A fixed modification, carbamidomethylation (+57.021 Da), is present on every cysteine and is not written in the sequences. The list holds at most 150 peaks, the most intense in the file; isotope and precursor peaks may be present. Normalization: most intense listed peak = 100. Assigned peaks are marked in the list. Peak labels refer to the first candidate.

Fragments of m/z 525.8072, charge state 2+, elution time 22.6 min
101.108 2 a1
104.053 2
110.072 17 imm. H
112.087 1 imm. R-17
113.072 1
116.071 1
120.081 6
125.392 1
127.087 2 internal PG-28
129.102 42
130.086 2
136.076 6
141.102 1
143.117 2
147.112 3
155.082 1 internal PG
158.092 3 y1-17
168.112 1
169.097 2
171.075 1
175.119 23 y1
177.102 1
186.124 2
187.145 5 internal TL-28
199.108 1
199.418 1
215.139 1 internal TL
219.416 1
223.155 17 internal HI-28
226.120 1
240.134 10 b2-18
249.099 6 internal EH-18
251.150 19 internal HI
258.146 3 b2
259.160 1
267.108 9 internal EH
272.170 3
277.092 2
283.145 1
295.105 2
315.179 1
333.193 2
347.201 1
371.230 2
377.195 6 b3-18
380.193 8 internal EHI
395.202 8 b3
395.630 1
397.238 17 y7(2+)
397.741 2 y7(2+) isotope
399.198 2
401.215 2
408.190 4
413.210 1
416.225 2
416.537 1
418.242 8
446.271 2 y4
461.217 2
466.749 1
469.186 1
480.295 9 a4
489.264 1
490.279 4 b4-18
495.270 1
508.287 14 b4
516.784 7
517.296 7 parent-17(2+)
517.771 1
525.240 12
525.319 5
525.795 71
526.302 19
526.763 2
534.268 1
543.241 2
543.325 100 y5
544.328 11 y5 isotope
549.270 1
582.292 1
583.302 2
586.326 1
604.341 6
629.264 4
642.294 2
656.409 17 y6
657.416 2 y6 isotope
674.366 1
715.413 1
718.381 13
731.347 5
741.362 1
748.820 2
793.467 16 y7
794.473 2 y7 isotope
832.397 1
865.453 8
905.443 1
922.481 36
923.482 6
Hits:
- KEHIPGTLR [99%]
Modified residues: none
Molecular formula: C46H79N15O13
Precursor mass error: +1.6 ppm
Residues whose order the peaks leave open: K1-E2, G6-L8
Probable second peptide in the scan: KGFNSVATAR (2+, m/z 525.79): b2 = 186.124; b3 = 333.193; y4 = 418.242; b5 = 534.268; y6 = 604.341; y7 = 718.381; y8 = 865.453

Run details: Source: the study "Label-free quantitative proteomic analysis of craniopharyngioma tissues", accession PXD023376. Organism of origin: Homo sapiens. Conditions of this sample: material: tumor tissue; clinical group: papillary craniopharyngioma. Peptides were produced with trypsin as the protease. Mass spectrometer Q Exactive Plus, fragmentation HCD.